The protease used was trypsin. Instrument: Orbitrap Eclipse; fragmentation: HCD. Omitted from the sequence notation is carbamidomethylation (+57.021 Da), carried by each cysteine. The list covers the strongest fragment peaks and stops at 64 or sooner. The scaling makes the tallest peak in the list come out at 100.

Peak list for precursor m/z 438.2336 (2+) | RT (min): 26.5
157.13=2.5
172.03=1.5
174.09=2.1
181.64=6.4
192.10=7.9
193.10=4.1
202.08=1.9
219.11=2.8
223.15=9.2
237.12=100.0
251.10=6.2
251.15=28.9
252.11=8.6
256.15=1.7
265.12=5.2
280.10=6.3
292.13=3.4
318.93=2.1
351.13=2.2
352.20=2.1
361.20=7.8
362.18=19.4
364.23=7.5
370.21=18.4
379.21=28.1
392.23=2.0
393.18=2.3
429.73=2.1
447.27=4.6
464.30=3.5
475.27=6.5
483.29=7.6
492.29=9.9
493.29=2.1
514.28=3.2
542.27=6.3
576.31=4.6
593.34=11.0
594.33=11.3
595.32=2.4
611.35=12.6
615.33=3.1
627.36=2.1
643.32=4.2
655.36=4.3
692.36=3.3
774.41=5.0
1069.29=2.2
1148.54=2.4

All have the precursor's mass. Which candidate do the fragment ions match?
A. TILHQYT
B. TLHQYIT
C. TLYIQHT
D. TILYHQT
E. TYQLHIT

Which one? E, TYQLHIT. Tally of matched b and y ions: 2 for A, 3 for B, 1 for C, 1 for D and 7 for E.

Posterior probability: 99%
What each peak is: 223.15 = LH-CO internal, 237.12 = a2, 251.15 = LH internal, 265.12 = b2, 292.13 = YQ internal, 352.20 = y3-H2O, 364.23 = LHI internal, 370.21 = y3, 379.21 = QLH internal, 393.18 = b3, 483.29 = y4, 492.29 = QLHI internal, 542.27 = YQLH internal, 593.34 = y5-H2O, 594.33 = y5-NH3, 611.35 = y5, 643.32 = b5, 774.41 = y6